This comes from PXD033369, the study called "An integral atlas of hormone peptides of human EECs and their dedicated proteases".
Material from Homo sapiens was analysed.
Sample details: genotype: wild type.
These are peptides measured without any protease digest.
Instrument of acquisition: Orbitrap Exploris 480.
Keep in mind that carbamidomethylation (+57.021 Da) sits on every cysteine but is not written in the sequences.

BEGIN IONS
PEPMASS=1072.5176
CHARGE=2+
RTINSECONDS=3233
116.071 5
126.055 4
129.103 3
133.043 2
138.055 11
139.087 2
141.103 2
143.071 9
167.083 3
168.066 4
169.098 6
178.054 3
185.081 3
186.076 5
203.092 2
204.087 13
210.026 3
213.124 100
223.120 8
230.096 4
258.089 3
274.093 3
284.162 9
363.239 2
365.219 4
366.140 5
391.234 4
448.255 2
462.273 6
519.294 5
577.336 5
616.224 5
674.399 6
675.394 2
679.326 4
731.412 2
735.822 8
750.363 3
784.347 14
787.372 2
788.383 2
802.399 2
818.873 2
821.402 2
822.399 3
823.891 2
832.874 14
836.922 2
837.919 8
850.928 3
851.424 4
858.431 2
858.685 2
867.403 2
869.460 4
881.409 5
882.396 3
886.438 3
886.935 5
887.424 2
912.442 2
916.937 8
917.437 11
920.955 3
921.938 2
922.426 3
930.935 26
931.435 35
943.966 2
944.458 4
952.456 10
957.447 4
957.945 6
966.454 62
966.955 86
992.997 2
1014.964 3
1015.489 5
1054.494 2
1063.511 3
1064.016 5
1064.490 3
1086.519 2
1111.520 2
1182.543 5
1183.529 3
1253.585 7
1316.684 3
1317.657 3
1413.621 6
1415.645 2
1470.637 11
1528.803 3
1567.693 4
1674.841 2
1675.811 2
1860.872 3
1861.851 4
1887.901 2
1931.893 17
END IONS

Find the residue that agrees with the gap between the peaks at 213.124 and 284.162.
Difference 71.038, in line with alanine (A) (residue mass 71.037).

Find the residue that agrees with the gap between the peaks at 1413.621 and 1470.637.
Gap 57.016: glycine (G), residue mass 57.021.

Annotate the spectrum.
y_1	116.071
y_2	213.124
y_3	284.162
y_6	577.336
y_8	731.412
y_15	1528.803
y_18 2+	943.966
b_2	258.089
b_5	616.224
b_10	1182.543
b_11	1253.585
b_12	1413.621
b_13	1470.637
b_13 2+	735.822
b_14	1567.693
b_14 2+	784.347
b_15 2+	832.874
b_16 2+	881.409
b_17	1860.872
b_17 2+	930.935
b_18	1931.893
b_18 2+	966.454
y_4-H2O	365.219
y_17-H2O 2+	886.438
y_17-NH3 2+	886.935
b_17-H2O 2+	921.938
b_17-NH3 2+	922.426
b_18-H2O 2+	957.447
b_18-NH3 2+	957.945
a_1	133.043
a_2	230.096
prec-H2O 2+	1063.511
internal AP-CO	141.103
internal AP	169.098
internal PPPV	391.234
internal PPPVA	462.273
b_17 2+ M+1	931.435
b_18 2+ M+1	966.955
prec-H2O 2+ M+1	1064.016

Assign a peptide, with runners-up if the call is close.
* CPPCTPERLAACGPPPVAPP | firm

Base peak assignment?
It is y_2 at m/z 213.124: the last 2 residues (PP), charge 1+.

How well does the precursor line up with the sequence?
+9.0 ppm, based on a calculated m/z of 1072.5079.